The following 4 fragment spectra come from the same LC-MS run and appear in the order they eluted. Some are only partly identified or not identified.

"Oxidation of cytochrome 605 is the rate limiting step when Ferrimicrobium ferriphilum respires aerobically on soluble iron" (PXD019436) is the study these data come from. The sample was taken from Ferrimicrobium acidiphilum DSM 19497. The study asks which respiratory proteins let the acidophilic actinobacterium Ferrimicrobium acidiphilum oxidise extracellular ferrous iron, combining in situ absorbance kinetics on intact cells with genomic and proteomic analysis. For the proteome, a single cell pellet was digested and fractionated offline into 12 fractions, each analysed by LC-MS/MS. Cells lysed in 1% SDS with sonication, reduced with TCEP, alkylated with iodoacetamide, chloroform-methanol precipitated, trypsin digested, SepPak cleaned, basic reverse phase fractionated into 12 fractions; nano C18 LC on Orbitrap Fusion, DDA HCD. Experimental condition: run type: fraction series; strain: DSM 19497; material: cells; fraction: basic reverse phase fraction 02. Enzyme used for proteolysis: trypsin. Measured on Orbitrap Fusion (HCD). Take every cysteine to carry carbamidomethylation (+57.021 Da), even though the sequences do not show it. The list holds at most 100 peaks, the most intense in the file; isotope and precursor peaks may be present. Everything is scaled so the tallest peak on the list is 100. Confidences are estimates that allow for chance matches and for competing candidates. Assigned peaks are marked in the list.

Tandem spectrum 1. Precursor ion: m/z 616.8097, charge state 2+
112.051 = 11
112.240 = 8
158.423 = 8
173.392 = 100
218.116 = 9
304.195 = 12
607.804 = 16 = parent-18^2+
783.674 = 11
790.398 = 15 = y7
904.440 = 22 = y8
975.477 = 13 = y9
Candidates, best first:
* LGSANDGTQLEK - 90%
Residues the ladder does not order: L1-S3, D6-K12

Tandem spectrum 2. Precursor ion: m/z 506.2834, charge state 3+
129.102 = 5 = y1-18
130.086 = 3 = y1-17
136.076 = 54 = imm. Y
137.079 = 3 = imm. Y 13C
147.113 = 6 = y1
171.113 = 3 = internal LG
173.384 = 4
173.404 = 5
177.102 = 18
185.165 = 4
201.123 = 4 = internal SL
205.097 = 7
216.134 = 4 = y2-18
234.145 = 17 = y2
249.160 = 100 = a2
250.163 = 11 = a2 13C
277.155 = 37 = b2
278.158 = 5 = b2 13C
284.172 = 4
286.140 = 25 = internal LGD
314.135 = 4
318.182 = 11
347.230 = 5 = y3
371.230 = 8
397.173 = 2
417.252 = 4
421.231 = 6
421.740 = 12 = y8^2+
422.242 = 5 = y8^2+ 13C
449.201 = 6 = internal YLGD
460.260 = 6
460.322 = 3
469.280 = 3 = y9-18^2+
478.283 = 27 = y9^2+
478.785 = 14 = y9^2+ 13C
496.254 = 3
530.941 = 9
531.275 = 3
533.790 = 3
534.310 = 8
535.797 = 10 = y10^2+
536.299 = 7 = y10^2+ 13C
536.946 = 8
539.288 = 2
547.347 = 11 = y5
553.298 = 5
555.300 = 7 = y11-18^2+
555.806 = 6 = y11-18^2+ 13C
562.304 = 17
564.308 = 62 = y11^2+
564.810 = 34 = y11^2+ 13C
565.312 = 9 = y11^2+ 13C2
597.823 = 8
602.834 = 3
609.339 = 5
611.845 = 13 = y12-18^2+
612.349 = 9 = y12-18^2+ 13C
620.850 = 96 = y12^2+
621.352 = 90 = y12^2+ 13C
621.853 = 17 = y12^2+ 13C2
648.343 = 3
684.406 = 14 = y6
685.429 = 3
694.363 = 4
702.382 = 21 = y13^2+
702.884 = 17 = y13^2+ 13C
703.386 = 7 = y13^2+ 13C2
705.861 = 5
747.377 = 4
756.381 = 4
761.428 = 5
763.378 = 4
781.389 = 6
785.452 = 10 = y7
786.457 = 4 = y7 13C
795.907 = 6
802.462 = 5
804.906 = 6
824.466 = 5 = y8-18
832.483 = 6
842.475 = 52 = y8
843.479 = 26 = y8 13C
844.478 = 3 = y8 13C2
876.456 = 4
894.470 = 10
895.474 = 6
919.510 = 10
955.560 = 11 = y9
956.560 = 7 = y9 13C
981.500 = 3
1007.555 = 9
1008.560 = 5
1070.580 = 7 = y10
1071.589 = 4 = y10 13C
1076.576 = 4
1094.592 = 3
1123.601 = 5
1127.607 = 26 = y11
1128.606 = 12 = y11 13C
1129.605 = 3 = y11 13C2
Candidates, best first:
* LYLGDIGTHSLLSK - 99%
Residues the ladder does not order: S10-L11
Probable co-eluting peptide: GFIVPTDTAGFSANLIHHK/4 at m/z 507.02, with b2 205.097, y2 284.172, b3 318.182, b4 417.252, y3 421.231, y7 832.483, y8 919.510, y10 1123.601

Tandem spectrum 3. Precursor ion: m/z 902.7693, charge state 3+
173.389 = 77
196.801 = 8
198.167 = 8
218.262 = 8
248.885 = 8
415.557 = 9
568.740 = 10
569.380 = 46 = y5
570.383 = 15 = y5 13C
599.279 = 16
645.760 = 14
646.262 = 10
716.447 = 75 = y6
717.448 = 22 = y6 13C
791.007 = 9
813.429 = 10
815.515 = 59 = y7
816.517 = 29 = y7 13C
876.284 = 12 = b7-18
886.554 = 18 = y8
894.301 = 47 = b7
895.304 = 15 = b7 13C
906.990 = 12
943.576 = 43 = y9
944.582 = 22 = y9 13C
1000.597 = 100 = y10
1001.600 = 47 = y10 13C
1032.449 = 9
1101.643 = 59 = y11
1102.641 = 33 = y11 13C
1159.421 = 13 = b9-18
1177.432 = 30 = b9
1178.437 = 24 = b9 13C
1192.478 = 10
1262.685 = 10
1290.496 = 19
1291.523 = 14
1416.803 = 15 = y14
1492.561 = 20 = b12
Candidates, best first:
* VSECCEEPWLSDLTGGAVFPLALR - 90%
Residues the ladder does not order: V1-E7, P8-W9, S11-D12, P20-R24

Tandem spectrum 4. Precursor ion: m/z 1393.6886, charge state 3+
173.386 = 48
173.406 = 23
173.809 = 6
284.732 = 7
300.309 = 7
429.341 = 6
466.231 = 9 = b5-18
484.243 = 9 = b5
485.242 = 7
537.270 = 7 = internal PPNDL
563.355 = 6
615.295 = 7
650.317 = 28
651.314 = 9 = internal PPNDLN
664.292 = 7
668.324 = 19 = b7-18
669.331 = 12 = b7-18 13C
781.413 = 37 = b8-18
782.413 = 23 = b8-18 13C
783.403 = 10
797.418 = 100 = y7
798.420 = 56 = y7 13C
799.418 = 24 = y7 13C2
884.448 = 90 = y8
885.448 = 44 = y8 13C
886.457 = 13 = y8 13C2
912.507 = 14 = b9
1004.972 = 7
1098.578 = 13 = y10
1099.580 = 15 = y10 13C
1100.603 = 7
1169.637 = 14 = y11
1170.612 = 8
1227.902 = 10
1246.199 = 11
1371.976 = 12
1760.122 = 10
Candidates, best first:
* [Gln->pyro-Glu]-QLSTATTILQQDEAYCTLAVNSDLYNLATLSPPNDLNK - 60%